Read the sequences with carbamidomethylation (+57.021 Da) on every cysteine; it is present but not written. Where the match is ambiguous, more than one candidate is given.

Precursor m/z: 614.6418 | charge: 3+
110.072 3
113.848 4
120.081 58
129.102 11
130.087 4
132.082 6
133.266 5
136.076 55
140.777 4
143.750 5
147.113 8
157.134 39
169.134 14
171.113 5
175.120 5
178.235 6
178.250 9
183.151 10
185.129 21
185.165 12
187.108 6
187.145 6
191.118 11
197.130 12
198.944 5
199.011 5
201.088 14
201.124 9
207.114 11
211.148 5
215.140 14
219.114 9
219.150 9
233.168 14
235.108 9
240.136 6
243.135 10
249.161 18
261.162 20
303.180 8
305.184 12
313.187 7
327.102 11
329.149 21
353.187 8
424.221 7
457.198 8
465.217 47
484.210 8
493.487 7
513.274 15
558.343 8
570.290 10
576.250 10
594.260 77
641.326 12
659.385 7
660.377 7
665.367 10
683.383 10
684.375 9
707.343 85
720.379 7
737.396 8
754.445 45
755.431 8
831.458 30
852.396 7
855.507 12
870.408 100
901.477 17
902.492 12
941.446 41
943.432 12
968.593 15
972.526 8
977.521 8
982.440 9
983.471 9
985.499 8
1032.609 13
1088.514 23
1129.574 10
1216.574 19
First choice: AIAEQIGAFAYLECSAK
ID confidence: firm
Theoretical neutral mass: 1840.9029 Da | Precursor mass error: +0.3 ppm | Matched intensity: 61% | Bond coverage: 12 of 16 | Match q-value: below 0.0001 | Species: Caenorhabditis elegans | Neutral mass: 1840.904 Da | Residues whose order the peaks leave open: A1-I2, A3-Q5, S15-A16
Interpreted peaks: {"870.41": "y7", "707.34": "y6", "594.26": "y5", "120.08": "immonium F", "136.08": "immonium Y", "465.22": "y4", "941.45": "y8", "157.13": "a2", "1088.51": "y9", "329.15": "int(AEQ)", "185.13": "b2", "1216.57": "y11", "901.48": "b9", "513.27": "b5", "215.14": "int(LE-CO)", "201.09": "int(AE)", "305.18": "y3", "191.12": "int(AF-CO)", "129.10": "y1-H2O", "207.11": "int(AY-CO)", "243.14": "int(LE)", "683.38": "b7", "576.25": "y5-H2O", "665.37": "b7-H2O", "201.12": "y2-NH3", "235.11": "int(AY)", "219.11": "int(AF)", "972.53": "b10", "147.11": "y1", "737.40": "b8-NH3", "852.40": "y7-H2O", "171.11": "int(IG)", "130.09": "y1-NH3"}

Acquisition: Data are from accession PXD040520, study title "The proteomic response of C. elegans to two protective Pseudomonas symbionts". Species sampled: Caenorhabditis elegans. Sample conditions: material: whole body; genotype: wild type; treatment: Pseudomonas lurida MYb11; time: 12 h post L4 (young adult); medium: peptone-free medium plates. Protein digestion was performed with trypsin. The spectra come from Orbitrap Fusion Lumos, and fragmentation was by HCD.